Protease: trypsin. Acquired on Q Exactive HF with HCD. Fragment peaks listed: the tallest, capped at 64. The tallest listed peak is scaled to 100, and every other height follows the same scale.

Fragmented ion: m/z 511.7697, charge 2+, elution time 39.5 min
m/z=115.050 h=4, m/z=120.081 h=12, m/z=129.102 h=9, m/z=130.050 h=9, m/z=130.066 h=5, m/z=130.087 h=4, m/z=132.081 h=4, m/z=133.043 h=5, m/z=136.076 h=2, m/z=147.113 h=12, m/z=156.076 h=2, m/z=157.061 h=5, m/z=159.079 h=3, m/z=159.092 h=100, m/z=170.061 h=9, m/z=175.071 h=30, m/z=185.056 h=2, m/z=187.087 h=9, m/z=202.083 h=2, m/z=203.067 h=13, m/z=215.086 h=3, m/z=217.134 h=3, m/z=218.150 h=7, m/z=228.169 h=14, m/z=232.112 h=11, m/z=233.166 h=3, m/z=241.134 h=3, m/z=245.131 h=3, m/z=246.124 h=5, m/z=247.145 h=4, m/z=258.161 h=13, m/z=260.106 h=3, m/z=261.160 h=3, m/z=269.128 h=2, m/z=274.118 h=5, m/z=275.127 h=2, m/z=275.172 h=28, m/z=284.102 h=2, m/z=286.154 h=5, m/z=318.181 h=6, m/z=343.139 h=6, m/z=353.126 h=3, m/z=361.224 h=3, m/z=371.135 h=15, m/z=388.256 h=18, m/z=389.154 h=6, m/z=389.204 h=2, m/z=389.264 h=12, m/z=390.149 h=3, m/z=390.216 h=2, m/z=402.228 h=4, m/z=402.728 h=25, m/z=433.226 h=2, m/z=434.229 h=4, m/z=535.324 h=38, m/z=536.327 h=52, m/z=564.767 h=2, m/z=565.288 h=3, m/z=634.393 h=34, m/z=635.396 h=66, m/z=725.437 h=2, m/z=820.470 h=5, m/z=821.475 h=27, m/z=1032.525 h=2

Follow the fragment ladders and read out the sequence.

The precursor, m/z 511.7697 with charge state 2+, has neutral mass 1021.525 Da.

Stepping through the y ions from the C-terminus, beginning from water plus a proton (19.018):
y1 147.113: +128.095 = K
y2 218.150: +71.037 = A
y3 275.172: +57.022 = G
y4 388.256: +113.084 = L/I
y5 535.324: +147.068 = F
y6 634.393: +99.069 = V
y7 820.470: +186.077 = W
End of the y ladder to MH+: 202.06 = a gap, perhaps A + M, or D + S

Reading, N- to C-terminus: {202.06}WVFLGAK (unresolved stretches are given as masses). Leu and Ile weigh the same, so both are written L.

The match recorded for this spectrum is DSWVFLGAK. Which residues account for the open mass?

DS accounts for the 202.06 gap (calc. 202.059).
The whole peptide comes to 1021.523 Da, against 1021.525 measured.

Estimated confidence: 0.99
Peak identities:
* 147.113 = y1
* 218.150 = y2
* 275.172 = y3
* 388.256 = y4
* 535.324 = y5
* 634.393 = y6
* 820.470 = y7
* 203.067 = b2
* 129.102 = y1-H2O
* 130.087 = y1-NH3
* 402.228 = y7-NH3++
* 185.056 = b2-H2O
* 371.135 = b3-H2O
* 175.071 = a2
* 233.166 = internal FL-CO
* 246.124 = internal SW-CO
* 247.145 = internal VF
* 258.161 = internal WV-CO
* 261.160 = internal FL
* 274.118 = internal SW
* 286.154 = internal WV
* 318.181 = internal FLG
* 433.226 = internal WVF
* 120.081 = F immonium
* 159.092 = W immonium